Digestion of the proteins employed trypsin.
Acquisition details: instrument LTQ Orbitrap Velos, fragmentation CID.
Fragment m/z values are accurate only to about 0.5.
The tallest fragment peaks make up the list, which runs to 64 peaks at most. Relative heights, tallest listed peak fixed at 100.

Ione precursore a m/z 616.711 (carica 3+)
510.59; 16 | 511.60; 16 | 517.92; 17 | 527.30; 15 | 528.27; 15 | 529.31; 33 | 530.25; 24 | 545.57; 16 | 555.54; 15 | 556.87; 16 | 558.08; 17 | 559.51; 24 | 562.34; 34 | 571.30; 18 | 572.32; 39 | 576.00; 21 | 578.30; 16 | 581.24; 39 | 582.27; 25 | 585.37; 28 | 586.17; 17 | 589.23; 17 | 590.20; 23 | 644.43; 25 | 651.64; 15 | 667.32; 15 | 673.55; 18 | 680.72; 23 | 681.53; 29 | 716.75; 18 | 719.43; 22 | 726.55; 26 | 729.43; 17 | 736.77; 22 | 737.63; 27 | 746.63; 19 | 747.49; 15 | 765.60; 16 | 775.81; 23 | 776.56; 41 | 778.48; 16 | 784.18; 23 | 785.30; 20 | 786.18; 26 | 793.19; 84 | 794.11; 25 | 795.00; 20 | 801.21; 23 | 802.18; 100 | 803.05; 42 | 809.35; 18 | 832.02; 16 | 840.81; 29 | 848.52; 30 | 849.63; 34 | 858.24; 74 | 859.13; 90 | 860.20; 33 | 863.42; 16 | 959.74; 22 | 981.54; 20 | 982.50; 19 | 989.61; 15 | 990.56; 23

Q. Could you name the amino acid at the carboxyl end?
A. Lysine (K)

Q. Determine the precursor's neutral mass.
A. First m/z − 1.00728, then × 3: 1847.111 Da.

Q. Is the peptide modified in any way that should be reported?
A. Yes, list a SILAC label on K1, a SILAC label on K10 and a SILAC label on K15.

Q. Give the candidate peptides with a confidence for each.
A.
- K[Label:2H(4)]IELGWEVIK[Label:2H(4)]DHLQK[Label:2H(4)] (very high, 99%)

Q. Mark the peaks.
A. 529.31: y4, 559.51: y9++, 644.43: y5, 737.63: y12++, 776.56: y6, 802.18: y13++, 849.63: b14++

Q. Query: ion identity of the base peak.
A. m/z 802.18 is labelled y13++, which refers to the last 13 residues (ELGWEVIKDHLQK), charge 2+.

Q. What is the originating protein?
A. Serine-protein kinase ATM (ATM, Q13315), residues 388 to 402.

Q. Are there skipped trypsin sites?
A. There are none.